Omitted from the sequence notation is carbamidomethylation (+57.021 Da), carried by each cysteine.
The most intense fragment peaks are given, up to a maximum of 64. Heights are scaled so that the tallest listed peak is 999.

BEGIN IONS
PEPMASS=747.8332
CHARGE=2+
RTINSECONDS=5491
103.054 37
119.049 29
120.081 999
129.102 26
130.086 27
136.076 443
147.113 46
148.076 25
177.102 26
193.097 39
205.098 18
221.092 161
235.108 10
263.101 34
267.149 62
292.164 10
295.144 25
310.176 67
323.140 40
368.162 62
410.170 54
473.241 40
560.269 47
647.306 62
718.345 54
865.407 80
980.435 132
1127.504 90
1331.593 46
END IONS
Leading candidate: YGFFDFASSYYK
Reliability: high, 99%
PTMs: none
Formula: C75H91N13O20
Cleavages seen: 11 of 11
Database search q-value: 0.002
Stretches of unproven order: none
Annotation:
mz,ion
120.081,F immonium
129.102,y1-H2O
130.086,y1-NH3
136.076,Y immonium
147.113,y1
177.102,GF-CO internal
193.097,a2
205.098,GF internal
221.092,b2
235.108,FD-CO internal
263.101,FD internal
267.149,FF-CO internal
292.164,y2-H2O
295.144,FF internal
310.176,y2
368.162,b3
410.170,FFD internal
473.241,y3
560.269,y4
647.306,y5
718.345,y6
865.407,y7
980.435,y8
1127.504,y9
1331.593,y11

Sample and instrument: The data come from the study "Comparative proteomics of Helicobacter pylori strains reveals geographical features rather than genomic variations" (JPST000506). Recorded for this sample: organism: Helicobacter pylori. Digested with trypsin.